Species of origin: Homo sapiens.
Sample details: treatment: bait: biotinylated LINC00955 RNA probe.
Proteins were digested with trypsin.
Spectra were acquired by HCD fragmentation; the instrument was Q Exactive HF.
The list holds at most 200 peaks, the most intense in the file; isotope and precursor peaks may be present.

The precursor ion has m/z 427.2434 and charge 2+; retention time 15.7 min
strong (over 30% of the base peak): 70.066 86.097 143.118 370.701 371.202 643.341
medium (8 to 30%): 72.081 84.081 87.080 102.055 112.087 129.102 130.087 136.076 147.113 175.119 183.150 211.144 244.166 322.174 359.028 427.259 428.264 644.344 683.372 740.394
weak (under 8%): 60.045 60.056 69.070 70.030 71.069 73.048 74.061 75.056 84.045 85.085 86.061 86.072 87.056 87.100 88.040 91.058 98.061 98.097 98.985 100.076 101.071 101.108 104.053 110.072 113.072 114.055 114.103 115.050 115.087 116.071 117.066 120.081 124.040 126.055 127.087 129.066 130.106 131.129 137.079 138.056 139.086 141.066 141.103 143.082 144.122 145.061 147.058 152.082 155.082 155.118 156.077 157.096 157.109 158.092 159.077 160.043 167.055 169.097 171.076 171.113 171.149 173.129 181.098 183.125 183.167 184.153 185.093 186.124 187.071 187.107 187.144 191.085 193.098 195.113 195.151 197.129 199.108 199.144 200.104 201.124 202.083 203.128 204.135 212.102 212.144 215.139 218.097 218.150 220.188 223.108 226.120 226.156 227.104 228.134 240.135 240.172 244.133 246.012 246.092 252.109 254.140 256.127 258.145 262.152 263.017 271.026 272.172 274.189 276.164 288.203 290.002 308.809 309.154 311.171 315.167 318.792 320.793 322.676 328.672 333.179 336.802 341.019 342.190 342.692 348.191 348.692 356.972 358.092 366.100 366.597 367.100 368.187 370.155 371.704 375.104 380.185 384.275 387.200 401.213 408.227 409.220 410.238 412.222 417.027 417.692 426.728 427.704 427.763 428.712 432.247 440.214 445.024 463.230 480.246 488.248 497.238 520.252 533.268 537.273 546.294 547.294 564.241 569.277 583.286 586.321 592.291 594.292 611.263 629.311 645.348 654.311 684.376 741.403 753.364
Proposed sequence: IPPNVE[Carbamidomethyl]K
Conf.: medium
Could also be: none
Peak identities: 147.113 -> y1, 333.179 -> y2, 432.247 -> y3, 546.294 -> y4, 643.341 -> y5, 322.174 -> y5++, 740.394 -> y6, 370.701 -> y6++, 211.144 -> b2, 129.102 -> y1-H2O, 130.087 -> y1-NH3, 315.167 -> y2-H2O, 183.150 -> a2, 195.113 -> int PP, 212.102 -> int PN, 309.154 -> int PPN, 311.171 -> int PNV, 408.227 -> int PPNV, 497.238 -> int PNVE[Carbamidomethyl], 594.292 -> int PPNVE[Carbamidomethyl], 70.066 -> imm(P), 72.081 -> imm(V), 84.081 -> imm(K-NH3), 86.097 -> imm(L/I), 87.056 -> imm(N), 101.108 -> imm(K), 71.069 -> imm(P) iso1, 85.085 -> imm(K-NH3) iso1, 87.100 -> imm(L/I) iso1, 130.106 -> y1-H2O iso1, 184.153 -> a2 iso1, 322.676 -> y5++ iso1, 371.202 -> y6++ iso1, 371.704 -> y6++ iso2, 547.294 -> y4 iso1, 644.344 -> y5 iso1, 645.348 -> y5 iso2, 741.403 -> y6 iso1